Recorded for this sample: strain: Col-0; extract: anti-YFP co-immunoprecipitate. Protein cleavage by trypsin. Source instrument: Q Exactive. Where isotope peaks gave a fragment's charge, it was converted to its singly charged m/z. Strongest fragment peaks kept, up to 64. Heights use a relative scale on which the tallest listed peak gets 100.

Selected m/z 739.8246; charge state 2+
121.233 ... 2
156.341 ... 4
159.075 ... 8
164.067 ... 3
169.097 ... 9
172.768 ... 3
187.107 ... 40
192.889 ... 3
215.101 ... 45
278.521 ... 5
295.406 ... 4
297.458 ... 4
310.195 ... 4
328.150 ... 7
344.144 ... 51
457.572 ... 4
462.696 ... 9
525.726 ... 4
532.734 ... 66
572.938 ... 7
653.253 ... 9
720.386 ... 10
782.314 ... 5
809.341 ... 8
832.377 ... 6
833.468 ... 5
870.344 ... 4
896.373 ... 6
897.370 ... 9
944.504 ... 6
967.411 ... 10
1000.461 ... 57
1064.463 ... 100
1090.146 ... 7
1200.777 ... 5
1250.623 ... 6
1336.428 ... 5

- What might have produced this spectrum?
  DVEAPASGVDDM(+15.99)TR
Reliability: 0.99

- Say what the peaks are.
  {"int AS": 159.08, "int AP": 169.10, "a2": 187.11, "b2": 215.10, "b3": 344.14, "y10 2+": 532.73, "y5": 653.25, "y7": 809.34, "y8-CH4SO": 832.38, "y8": 896.37, "y9": 967.41, "y10-CH4SO": 1000.46, "y10": 1064.46}

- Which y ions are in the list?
  y5, y7, y8, y9 and y10.